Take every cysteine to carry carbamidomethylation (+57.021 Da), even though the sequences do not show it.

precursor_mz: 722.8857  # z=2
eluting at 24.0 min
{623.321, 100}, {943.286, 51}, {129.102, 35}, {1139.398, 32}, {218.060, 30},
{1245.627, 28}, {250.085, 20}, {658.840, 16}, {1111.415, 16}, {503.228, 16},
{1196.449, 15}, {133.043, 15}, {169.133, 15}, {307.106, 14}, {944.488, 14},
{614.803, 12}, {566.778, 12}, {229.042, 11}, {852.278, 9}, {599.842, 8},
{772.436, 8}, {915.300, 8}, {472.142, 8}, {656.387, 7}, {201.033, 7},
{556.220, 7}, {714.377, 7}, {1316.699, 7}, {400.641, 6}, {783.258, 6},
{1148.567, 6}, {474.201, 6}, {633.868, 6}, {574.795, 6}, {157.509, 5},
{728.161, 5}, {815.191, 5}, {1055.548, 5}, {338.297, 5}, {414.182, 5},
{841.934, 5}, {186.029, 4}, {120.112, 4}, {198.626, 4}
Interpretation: KAPGFGDNRKNQL [fairly confident]
PTMs: none
Calculated monoisotopic mass: 1443.7583 Da
Precursor error: -1.0 ppm
Explained intensity: 32%
Taxon: Homo sapiens
Fragment assignments:
y11^2	623.32
y11	1245.63
y12^2	658.84
y8	944.49
y11-17^2	614.80
y6	772.44
precursor-17^2	714.38
y10	1148.57
y10^2	574.80
Likely interfering peptide: KSCCSCCPVGCA (2+), giving y2 250.09, y3 307.11, y5 503.23, b6 783.26, b7 943.29

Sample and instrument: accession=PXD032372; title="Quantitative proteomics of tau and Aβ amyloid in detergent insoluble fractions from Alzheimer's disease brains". The sample was taken from Homo sapiens. Recorded for this sample: material: frontal cortex; clinical group: Alzheimer's disease. Proteins were subjected to digestion with Lys-N. Acquisition details: instrument Orbitrap Eclipse, fragmentation HCD.